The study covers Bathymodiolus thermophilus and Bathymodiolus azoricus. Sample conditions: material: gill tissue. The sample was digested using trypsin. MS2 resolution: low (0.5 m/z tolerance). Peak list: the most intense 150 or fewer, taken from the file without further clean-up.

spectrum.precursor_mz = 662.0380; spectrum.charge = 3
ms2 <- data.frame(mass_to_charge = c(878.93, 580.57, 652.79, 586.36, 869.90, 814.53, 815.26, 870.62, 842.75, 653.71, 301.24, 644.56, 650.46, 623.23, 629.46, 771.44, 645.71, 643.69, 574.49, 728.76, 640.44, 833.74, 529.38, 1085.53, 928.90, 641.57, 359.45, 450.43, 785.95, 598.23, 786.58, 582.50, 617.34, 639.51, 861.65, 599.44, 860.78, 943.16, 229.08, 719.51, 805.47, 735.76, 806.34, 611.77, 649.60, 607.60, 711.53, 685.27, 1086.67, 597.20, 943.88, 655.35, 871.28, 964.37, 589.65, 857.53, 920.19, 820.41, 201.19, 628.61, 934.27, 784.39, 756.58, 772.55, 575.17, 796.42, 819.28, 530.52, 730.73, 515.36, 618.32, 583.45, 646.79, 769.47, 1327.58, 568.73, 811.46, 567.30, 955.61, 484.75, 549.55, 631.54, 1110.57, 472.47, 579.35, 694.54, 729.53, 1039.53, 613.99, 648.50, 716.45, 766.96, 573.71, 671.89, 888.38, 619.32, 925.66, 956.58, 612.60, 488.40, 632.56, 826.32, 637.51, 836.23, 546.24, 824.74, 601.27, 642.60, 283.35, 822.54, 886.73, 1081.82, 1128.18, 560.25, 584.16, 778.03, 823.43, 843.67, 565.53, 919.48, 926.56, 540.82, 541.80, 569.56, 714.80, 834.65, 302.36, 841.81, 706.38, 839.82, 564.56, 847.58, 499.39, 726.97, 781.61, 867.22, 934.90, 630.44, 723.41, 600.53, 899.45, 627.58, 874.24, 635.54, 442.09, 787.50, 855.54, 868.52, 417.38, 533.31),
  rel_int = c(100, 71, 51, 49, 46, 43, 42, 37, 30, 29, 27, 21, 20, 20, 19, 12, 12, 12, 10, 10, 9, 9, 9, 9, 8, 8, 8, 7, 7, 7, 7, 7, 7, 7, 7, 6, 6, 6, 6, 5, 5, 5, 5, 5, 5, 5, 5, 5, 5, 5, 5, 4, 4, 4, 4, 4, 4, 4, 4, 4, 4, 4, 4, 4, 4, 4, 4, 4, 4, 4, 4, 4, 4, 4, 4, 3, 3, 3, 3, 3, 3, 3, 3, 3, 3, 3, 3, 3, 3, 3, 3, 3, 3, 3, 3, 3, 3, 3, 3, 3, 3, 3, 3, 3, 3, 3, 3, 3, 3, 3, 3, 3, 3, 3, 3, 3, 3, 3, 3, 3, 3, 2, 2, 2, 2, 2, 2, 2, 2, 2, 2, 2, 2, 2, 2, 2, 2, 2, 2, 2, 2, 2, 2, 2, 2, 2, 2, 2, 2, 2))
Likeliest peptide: VEQGTTLKVEKLEVEPGK [confident, 99%]
Monoisotopic mass: 1983.0888 Da
Mass error: +1.7 ppm
Intensity explained: 32%
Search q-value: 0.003
Matched peaks:
* 229.08 = b2
* 301.24 = y3
* 529.38 = y5
* 530.52 = y5+i
* 586.36 = y16^3
* 623.23 = y17-H2O^3
* 629.46 = y17^3
* 640.44 = y6-H2O
* 728.76 = b13^2
* 771.44 = y7
* 772.55 = y7+i
* 814.53 = y15^2
* 833.74 = b15-H2O^2
* 842.75 = b15^2
* 857.53 = b8
* 878.93 = y16^2
* 899.45 = y8
* 1085.53 = b10
* 1086.67 = b10+i